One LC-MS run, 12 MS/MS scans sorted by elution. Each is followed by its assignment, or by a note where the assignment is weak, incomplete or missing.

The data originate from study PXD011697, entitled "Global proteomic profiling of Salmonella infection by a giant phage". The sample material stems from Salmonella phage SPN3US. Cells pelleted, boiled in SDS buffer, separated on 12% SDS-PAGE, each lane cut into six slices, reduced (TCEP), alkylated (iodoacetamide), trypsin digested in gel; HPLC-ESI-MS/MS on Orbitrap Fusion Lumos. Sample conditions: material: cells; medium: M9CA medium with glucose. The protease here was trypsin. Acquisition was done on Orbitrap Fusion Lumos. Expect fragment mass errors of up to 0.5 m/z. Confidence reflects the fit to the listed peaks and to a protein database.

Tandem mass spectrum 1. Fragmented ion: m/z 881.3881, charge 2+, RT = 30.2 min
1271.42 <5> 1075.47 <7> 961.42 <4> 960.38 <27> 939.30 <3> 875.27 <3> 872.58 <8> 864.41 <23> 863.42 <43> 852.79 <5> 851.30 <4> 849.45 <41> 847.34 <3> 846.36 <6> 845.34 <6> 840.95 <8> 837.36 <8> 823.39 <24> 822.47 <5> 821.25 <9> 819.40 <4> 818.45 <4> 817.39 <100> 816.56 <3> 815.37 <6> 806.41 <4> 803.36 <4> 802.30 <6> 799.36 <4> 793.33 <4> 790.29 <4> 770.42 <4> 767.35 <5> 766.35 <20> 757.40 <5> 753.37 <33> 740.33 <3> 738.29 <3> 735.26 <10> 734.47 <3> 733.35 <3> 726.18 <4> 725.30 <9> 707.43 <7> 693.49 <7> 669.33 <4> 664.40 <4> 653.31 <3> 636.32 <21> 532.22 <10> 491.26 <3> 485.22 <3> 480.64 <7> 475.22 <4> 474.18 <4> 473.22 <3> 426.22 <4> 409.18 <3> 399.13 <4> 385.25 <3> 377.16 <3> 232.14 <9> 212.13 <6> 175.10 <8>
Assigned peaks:
| m/z | ion |
|---|---|
| 175.10 | y1 |
| 232.14 | y2 |
| 475.22 | y5 |
| 532.22 | y6 |
| 823.39 | y8 |
| 960.38 | y9 |
| 1075.47 | y10 |
| 636.32 | y12++ |
| 693.49 | y13++ |
| 377.16 | b4 |
| 491.26 | b5 |
| 802.30 | b8 |
| 939.30 | b9 |
| 806.41 | y8-NH3 |
| 212.13 | b3-H2O |
| 473.22 | b5-H2O |
| 474.18 | b5-NH3 |
| 669.33 | b7-H2O |
| 803.36 | b8 isotope |
| 961.42 | y9 isotope |
Proposed peptides:
1) GTAM[Oxidation]NPVDHPH[Carbamidomethyl]GGGEGR (70%)

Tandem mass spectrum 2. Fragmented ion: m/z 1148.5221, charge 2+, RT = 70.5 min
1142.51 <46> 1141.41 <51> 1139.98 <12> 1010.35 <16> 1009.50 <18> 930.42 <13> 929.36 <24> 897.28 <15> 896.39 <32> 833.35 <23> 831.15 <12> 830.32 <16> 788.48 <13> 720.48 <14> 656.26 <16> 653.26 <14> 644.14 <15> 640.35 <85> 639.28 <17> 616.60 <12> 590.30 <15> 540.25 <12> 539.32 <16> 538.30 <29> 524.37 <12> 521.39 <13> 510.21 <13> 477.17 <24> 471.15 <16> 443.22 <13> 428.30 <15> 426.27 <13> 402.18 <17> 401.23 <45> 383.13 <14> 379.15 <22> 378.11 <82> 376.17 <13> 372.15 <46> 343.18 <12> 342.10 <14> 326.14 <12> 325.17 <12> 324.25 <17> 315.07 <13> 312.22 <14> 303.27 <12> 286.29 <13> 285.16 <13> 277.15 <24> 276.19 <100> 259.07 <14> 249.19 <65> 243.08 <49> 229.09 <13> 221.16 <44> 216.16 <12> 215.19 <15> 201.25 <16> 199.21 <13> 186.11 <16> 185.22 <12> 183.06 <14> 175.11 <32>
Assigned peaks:
| m/z | ion |
|---|---|
| 175.11 | y1 |
| 276.19 | y2 |
| 538.30 | y4 |
| 653.26 | y5 |
| 896.39 | y8 |
| 1009.50 | y9 |
| 249.19 | b2 |
| 378.11 | b3 |
| 477.17 | b4 |
| 590.30 | b5 |
| 221.16 | a2 |
| 379.15 | b3 isotope |
| 897.28 | y8 isotope |
Proposed peptides:
1) TFEVLATN[Deamidated]GDTHLGGEDFDTR (40%)

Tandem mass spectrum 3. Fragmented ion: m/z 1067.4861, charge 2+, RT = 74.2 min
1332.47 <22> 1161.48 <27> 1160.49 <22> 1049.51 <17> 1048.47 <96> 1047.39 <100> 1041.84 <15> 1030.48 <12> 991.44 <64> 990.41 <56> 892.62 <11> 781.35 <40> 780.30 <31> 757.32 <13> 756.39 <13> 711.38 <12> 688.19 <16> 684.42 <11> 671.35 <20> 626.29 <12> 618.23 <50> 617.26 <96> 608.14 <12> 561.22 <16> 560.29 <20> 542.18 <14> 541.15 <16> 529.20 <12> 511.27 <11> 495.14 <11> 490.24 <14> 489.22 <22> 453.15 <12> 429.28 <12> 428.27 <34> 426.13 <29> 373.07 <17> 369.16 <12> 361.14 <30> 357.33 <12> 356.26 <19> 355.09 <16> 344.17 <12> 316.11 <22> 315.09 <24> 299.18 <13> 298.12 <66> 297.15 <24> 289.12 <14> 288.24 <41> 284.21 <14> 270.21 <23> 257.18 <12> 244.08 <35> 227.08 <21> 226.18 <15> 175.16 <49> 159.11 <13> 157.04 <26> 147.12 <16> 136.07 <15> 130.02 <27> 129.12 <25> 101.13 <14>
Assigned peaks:
| m/z | ion |
|---|---|
| 175.16 | y1 |
| 361.14 | y2 |
| 561.22 | y4 |
| 781.35 | y6 |
| 991.44 | y8 |
| 1048.47 | y9 |
| 1161.48 | y10 |
| 1332.47 | y12 |
| 316.11 | b2 |
| 688.19 | b5 |
| 157.04 | y1-H2O |
| 344.17 | y2-NH3 |
| 1030.48 | y9-H2O |
| 298.12 | b2-H2O |
| 426.13 | b3-H2O |
| 541.15 | b4-H2O |
| 288.24 | a2 |
| 136.07 | Imm-Y |
| 159.11 | Imm-W |
| 1049.51 | y9 isotope |
Proposed peptides:
1) EWQDENGNLGPLYGAQ[Deamidated]WR (65%)
2) EWQDENGN[Deamidated]LGPLYGAQWR (15%)
3) EWQDEN[Deamidated]GNLGPLYGAQWR (10%)

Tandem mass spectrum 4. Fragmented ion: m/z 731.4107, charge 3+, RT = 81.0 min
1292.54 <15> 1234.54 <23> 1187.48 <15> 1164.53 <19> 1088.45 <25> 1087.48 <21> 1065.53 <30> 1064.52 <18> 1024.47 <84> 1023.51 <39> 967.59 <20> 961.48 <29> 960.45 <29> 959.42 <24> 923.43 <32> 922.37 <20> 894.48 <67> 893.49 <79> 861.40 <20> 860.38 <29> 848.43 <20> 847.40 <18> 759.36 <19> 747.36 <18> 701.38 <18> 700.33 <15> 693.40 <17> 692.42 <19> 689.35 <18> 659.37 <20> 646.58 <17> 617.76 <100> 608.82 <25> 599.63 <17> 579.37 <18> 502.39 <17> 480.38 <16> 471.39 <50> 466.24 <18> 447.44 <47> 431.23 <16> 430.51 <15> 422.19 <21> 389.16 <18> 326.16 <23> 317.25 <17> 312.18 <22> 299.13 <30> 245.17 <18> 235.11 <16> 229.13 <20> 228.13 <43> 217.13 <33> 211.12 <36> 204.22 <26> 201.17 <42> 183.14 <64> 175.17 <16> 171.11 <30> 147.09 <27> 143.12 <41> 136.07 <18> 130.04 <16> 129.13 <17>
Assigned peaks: none
Proposed peptides: no peptide assigned

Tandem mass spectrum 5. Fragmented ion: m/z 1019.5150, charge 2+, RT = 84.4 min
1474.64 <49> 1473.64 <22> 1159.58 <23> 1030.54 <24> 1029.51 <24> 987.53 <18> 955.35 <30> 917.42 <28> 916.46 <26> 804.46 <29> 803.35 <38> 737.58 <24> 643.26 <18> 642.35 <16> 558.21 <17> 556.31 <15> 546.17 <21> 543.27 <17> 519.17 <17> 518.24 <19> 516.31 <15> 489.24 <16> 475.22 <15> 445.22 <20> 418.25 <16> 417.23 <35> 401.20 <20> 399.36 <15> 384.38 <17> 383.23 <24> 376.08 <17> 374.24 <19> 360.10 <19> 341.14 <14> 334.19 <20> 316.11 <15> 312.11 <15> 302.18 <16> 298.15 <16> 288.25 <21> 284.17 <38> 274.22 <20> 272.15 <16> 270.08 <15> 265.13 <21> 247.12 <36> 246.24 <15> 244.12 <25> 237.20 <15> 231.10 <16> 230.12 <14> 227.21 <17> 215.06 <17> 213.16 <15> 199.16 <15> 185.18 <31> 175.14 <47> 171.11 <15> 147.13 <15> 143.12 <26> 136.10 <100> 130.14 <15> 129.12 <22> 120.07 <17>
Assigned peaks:
| m/z | ion |
|---|---|
| 175.14 | y1 |
| 274.22 | y2 |
| 803.35 | y6 |
| 916.46 | y7 |
| 1029.51 | y8 |
| 1473.64 | y12 |
| 737.58 | y12++ |
| 171.11 | b2 |
| 334.19 | b3 |
| 316.11 | b3-H2O |
| 417.23 | b4-H2O |
| 546.17 | b5-H2O |
| 143.12 | a2 |
| 643.26 | b6-H2O or y5 |
| 136.10 | Imm-Y |
Proposed peptides:
1) GLYTEPSMELLC[Carbamidomethyl]QQIVR as its M+1 isotope (98%)
Mods: carbamidomethylation on C12
Molecular formula: C88H145N23O28S2

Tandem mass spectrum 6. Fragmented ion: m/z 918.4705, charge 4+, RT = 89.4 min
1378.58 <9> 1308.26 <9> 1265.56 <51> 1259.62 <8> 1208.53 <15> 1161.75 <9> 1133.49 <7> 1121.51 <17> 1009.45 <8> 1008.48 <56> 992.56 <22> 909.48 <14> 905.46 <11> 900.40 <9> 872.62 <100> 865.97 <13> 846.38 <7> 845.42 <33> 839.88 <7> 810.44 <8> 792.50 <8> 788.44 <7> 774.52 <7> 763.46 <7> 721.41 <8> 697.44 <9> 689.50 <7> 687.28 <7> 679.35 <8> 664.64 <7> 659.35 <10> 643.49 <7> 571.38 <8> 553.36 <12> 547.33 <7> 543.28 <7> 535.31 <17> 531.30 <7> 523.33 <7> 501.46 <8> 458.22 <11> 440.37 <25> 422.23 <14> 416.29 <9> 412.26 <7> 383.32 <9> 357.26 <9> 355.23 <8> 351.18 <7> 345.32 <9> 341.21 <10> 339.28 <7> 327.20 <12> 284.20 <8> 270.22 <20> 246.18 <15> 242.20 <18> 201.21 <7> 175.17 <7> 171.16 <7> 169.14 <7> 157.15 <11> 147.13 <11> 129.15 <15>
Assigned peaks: none
Proposed peptides: unidentified

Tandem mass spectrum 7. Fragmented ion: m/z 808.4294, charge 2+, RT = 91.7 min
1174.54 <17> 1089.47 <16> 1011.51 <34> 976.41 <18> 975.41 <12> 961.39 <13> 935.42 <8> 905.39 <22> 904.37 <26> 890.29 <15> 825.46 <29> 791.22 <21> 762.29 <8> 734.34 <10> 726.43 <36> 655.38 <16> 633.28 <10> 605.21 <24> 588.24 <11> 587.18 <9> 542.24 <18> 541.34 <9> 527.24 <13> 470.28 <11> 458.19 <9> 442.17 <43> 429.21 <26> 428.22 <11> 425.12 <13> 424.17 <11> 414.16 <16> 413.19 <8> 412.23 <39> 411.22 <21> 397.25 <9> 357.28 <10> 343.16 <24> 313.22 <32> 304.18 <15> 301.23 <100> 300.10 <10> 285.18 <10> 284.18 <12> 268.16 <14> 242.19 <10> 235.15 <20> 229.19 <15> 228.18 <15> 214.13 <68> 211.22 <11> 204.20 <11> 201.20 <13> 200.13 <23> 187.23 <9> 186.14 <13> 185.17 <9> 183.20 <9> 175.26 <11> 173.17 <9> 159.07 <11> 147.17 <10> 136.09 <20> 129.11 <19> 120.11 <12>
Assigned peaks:
| m/z | ion |
|---|---|
| 147.17 | y1 |
| 204.20 | y2 |
| 301.23 | y3 |
| 429.21 | y4 |
| 542.24 | y5 |
| 655.38 | y6 |
| 726.43 | y7 |
| 825.46 | y8 |
| 1011.51 | y9 |
| 1174.54 | y10 |
| 214.13 | b2 |
| 313.22 | b3 |
| 442.17 | b4 |
| 605.21 | b5 |
| 791.22 | b6 |
| 890.29 | b7 |
| 961.39 | b8 |
| 129.11 | y1-H2O |
| 284.18 | y3-NH3 |
| 411.22 | y4-H2O |
| 412.23 | y4-NH3 |
| 424.17 | b4-H2O |
| 425.12 | b4-NH3 |
| 587.18 | b5-H2O |
| 588.24 | b5-NH3 |
| 414.16 | a4 |
| 186.14 | a2 or y2-H2O |
| 136.09 | Imm-Y |
| 159.07 | Imm-W |
| 413.19 | y4-NH3 isotope |
Proposed peptides:
1) [Acetyl]-GNVEYWVALIQPGK (90%)
Mods: acetylation on the N-terminus
Molecular formula: C76H114N18O21

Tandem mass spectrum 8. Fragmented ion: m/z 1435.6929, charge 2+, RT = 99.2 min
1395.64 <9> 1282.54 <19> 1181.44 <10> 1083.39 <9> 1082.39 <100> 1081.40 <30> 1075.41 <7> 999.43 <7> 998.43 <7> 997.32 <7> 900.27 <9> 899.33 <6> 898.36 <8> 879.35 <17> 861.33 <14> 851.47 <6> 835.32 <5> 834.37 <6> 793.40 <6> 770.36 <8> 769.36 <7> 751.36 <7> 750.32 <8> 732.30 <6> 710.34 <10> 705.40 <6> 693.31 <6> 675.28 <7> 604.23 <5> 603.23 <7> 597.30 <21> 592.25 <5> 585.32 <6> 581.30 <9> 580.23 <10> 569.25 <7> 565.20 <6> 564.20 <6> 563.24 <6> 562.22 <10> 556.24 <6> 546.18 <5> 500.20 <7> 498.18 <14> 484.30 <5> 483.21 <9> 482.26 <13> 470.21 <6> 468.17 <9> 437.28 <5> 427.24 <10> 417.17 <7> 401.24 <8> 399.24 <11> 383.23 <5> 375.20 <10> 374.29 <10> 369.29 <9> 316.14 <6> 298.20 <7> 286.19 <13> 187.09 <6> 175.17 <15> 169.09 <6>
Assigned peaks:
| m/z | ion |
|---|---|
| 175.17 | y1 |
| 375.20 | y3 |
| 604.23 | y5 |
| 1082.39 | y9 |
| 1181.44 | y10 |
| 1282.54 | y11 |
| 1395.64 | y12 |
| 898.36 | y16++ |
| 417.17 | b4 |
| 580.23 | b5 |
| 693.31 | b6 |
| 750.32 | b7 |
| 879.35 | b8 |
| 1075.41 | b10 |
| 286.19 | y2-H2O |
| 399.24 | b4-H2O |
| 562.22 | b5-H2O |
| 675.28 | b6-H2O |
| 732.30 | b7-H2O |
| 861.33 | b8-H2O |
| 851.47 | a8 |
| 1083.39 | y9 isotope |
Proposed peptides:
1) TAEDYLGEPVTEAVITVPAYFNDAQ[Deamidated]R (55%)
2) TAEDYLGEPVTEAVITVPAYFN[Deamidated]DAQR (40%)

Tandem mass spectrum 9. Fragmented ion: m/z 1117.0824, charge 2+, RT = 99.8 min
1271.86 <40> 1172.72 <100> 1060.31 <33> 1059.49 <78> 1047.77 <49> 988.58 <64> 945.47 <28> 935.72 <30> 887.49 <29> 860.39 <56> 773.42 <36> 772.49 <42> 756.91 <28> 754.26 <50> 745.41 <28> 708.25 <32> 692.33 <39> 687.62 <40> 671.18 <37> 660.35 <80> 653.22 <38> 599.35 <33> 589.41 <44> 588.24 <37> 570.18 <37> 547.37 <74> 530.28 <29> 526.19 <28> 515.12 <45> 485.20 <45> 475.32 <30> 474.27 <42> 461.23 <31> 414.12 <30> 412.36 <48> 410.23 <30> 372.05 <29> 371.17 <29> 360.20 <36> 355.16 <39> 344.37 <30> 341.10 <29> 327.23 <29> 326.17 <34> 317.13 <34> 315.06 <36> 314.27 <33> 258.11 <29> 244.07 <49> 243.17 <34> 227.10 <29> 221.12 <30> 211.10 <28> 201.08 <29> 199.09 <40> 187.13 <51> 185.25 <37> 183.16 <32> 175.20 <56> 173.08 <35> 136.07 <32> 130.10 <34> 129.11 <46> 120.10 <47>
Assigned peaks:
| m/z | ion |
|---|---|
| 317.13 | y3 |
| 547.37 | y5 |
| 660.35 | y6 |
| 860.39 | y8 |
| 988.58 | y9 |
| 1059.49 | y10 |
| 1172.72 | y11 |
| 1271.86 | y12 |
| 187.13 | b2 |
| 258.11 | b3 |
| 315.06 | b4 |
| 588.24 | b7 |
| 129.11 | y1-H2O |
| 530.28 | y5-NH3 |
| 570.18 | b7-H2O |
| 671.18 | b8-H2O |
| 1060.31 | y10 isotope |
Proposed peptides:
1) DAAGDGTTTATVLAQSIITEGLK (99%)
Mods: none
Molecular formula: C94H161N25O37

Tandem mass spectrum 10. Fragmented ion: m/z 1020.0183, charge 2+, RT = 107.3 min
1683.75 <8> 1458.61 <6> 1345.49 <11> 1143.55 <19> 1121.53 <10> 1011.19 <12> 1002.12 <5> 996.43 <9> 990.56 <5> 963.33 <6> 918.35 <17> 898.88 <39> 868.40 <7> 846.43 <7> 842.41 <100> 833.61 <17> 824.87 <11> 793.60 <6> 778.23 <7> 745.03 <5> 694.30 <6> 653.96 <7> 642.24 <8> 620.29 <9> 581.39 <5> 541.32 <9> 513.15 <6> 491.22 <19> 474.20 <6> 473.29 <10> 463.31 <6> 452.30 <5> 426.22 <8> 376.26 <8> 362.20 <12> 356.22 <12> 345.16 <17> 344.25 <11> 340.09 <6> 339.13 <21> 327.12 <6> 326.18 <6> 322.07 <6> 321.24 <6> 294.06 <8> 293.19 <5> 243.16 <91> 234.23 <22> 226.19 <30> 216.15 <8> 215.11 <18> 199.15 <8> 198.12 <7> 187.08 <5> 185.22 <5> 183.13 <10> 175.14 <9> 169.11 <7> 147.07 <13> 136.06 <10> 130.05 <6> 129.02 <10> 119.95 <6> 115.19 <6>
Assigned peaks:
| m/z | ion |
|---|---|
| 147.07 | y1 |
| 234.23 | y2 |
| 362.20 | y3 |
| 491.22 | y4 |
| 620.29 | y5 |
| 846.43 | y7 |
| 1121.53 | y10 |
| 1345.49 | y12 |
| 1458.61 | y13 |
| 1683.75 | y15 |
| 842.41 | y15++ |
| 898.88 | y16++ |
| 243.16 | b2 |
| 356.22 | b3 |
| 581.39 | b5 |
| 694.30 | b6 |
| 918.35 | b8 |
| 129.02 | y1-H2O |
| 344.25 | y3-H2O |
| 345.16 | y3-NH3 |
| 473.29 | y4-H2O |
| 833.61 | y15-H2O++ |
| 339.13 | b3-NH3 |
| 215.11 | a2 |
| 1011.19 | p-H2O++ |
| 119.95 | Imm-F |
Proposed peptides:
1) LELPQLSDFGALLEEQSK + a sodium ion in place of a proton (+21.982 Da) (site open) (90%)

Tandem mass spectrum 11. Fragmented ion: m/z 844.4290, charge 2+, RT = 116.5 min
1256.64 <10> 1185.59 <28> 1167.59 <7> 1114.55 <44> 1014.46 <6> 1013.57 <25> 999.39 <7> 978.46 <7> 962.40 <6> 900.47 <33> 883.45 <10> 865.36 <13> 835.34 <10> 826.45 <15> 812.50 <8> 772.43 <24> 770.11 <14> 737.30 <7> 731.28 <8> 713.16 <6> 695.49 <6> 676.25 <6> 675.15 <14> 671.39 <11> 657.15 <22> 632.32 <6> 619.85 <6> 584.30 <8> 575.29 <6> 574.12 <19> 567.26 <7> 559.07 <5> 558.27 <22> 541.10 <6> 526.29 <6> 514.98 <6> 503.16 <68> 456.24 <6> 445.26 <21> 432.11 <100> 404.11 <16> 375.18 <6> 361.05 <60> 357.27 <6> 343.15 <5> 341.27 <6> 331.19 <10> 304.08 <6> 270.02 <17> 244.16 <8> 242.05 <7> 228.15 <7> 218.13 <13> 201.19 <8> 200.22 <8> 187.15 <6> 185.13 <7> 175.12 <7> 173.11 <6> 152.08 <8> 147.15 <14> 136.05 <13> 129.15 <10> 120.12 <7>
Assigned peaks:
| m/z | ion |
|---|---|
| 147.15 | y1 |
| 218.13 | y2 |
| 331.19 | y3 |
| 445.26 | y4 |
| 558.27 | y5 |
| 671.39 | y6 |
| 772.43 | y7 |
| 900.47 | y8 |
| 1013.57 | y9 |
| 1114.55 | y10 |
| 1185.59 | y11 |
| 1256.64 | y12 |
| 304.08 | b2 |
| 361.05 | b3 |
| 432.11 | b4 |
| 503.16 | b5 |
| 574.12 | b6 |
| 675.15 | b7 |
| 883.45 | y8-NH3 |
| 1167.59 | y11-H2O |
| 584.30 | y11-H2O++ |
| 619.85 | y12-H2O++ |
| 343.15 | b3-H2O |
| 657.15 | b7-H2O |
| 999.39 | b10-H2O |
| 404.11 | a4 |
| 835.34 | p-H2O++ |
| 559.07 | y5 isotope |
| 575.29 | b6 isotope |
| 676.25 | b7 isotope |
| 1014.46 | y9 isotope |
Proposed peptides:
1) C[Pyro-carbamidomethyl]C[Carbamidomethyl]GAAATLQTILNLAK (75%)

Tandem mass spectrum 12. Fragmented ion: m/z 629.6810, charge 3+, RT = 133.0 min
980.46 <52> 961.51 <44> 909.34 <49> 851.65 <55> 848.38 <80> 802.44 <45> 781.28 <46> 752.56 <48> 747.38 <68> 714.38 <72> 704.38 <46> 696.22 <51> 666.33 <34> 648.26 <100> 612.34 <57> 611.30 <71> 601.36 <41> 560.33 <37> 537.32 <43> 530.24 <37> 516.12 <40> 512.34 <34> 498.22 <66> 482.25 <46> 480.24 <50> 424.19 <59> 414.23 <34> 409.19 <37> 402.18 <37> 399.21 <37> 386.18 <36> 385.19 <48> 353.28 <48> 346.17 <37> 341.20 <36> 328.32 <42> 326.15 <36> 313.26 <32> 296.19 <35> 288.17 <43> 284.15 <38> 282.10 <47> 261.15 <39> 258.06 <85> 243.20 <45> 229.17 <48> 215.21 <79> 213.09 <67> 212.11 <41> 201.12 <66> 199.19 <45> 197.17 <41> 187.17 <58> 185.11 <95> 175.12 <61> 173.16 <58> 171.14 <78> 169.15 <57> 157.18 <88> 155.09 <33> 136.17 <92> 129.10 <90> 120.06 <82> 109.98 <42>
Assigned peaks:
| m/z | ion |
|---|---|
| 175.12 | y1 |
| 288.17 | y2 |
| 648.26 | y5 |
| 747.38 | y6 |
| 848.38 | y7 |
| 961.51 | y8 |
| 213.09 | b2 |
| 326.15 | b3 |
| 498.22 | b5 |
| 714.38 | b7 |
| 414.23 | b8++ |
| 185.11 | a2 |
Proposed peptides:
1) [Delta:H(2)C(2)]-EGITATDLVLTVTQMLR (90%)
Mods: an acetaldehyde adduct on the N-terminus